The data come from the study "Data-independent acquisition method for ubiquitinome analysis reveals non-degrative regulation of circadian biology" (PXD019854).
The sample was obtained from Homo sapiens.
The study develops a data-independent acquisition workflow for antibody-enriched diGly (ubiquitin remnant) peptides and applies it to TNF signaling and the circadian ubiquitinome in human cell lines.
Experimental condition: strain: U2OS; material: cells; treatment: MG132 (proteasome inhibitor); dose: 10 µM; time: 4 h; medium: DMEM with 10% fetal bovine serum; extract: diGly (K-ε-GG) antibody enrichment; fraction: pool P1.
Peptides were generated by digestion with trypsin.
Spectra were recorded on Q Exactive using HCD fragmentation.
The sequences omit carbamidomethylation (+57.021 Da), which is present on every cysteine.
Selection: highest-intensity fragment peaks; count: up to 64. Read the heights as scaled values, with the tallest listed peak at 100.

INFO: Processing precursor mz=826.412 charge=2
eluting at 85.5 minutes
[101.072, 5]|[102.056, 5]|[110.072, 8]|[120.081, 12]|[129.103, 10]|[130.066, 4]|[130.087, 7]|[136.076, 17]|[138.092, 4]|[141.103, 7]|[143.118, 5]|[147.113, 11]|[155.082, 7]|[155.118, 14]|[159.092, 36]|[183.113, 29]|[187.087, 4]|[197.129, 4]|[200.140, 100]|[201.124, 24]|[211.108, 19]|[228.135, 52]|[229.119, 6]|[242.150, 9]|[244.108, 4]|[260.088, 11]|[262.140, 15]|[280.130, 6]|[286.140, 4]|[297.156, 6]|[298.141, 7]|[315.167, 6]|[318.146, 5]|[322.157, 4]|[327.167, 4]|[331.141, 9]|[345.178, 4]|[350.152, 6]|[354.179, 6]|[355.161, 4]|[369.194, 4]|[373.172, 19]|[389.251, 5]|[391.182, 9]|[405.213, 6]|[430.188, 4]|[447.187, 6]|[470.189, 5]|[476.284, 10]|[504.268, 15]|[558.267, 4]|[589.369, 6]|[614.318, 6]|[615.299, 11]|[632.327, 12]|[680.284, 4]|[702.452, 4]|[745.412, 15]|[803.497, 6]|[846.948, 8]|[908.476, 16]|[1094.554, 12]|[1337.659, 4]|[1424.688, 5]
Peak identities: 200.140 a(2), 228.135 b(2), 159.092 immonium W, 183.113 internal LS-18, 201.124 internal LS, 373.172 y(3)-18, 211.108 b(2)-17, 136.076 immonium Y, 908.476 y(7), 745.412 y(6), 504.268 y(4), 262.140 y(2), 632.327 y(5), 1094.554 y(8), 147.113 y(1), 615.299 y(5)-17, 129.103 y(1)-18, 242.150 internal IQ, 391.182 y(3), 331.141 internal SGW, 130.087 y(1)-17, 298.141 b(3)-17, 315.167 b(3), 297.156 b(3)-18, 614.318 y(5)-18, 405.213 internal YIQ, 350.152 internal WY, 354.179 b(4)-18, 1424.688 y(11), 101.072 immonium Q, 102.056 immonium E, 244.108 internal GW, 558.267 b(5), 355.161 b(4)-17, 430.188 internal GWW, 1337.659 y(10), 322.157 internal WY-28
ID: NLSGWWYIQIEDK
Chance of being right: 99%
Mods: none | Calculated monoisotopic mass: 1650.8042 Da | Bond coverage: 10 of 12 | Protein match: SH3 and PX domain-containing protein 2B (SH3PXD2B, A1X283) | Protein positions: 401-413 | Protein's organism: Homo sapiens | Neutral mass: 1650.809 Da